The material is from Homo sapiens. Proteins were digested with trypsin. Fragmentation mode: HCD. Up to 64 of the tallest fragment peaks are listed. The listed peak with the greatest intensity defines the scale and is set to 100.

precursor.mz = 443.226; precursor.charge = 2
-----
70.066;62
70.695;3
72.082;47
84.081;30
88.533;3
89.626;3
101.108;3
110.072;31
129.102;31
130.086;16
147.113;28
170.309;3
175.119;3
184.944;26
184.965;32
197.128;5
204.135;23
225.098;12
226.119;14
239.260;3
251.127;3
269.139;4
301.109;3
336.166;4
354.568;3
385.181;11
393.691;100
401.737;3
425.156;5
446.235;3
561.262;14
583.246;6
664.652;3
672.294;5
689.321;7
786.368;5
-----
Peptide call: VPQN(deam)QNGK [50%]; alternatively VPQNQN(deam)GK [45%]
Taxon: Homo sapiens
Peak labels under the best match: imm P = 70.066 | imm V = 72.082 | imm K-17 = 84.081 | imm K = 101.108 | y(1)-18 = 129.102 | y(1)-17 = 130.086 | y(1) = 147.113 | b(2) = 197.128 | y(2) = 204.135 | int. PQ = 226.119 | y(7)-17^2 = 385.181 | y(7)^2 = 393.691 | y(4) = 446.235 | y(5) = 561.262 | int. PQN(deam)QN = 583.246 | y(6)-17 = 672.294 | y(6) = 689.321 | y(7) = 786.368